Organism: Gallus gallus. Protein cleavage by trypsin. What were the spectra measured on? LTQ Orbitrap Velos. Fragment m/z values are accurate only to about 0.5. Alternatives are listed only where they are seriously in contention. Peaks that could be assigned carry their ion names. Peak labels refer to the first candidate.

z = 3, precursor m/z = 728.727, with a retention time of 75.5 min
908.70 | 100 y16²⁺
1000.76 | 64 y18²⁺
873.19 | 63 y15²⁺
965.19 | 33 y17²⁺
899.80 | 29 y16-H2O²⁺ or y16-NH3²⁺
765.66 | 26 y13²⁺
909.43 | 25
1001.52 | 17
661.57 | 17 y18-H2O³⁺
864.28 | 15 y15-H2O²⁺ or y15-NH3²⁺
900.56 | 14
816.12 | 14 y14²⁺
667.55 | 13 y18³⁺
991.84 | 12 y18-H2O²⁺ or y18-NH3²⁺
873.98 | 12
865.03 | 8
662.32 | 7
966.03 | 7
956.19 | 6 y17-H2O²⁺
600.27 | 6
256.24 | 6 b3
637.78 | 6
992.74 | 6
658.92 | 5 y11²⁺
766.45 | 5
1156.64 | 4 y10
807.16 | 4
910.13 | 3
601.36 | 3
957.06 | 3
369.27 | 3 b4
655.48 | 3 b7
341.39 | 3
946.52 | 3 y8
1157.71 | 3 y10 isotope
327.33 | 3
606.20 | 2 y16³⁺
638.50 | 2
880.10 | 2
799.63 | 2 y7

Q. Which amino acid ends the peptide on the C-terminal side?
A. Lysine (K).

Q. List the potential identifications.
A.
  AIAIANTVNC(cam)PLFVVHVMSK (firm)

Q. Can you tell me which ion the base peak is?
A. m/z 908.70 represents y16²⁺, namely the last 16 residues (ANTVNCPLFVVHVMSK), charge 2+.

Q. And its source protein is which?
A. Dihydropyrimidinase (DPYS, A0A8V0YK52), residues 278 to 297.

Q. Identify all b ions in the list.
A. b3, b4 and b7.

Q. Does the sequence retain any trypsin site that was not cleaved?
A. None present.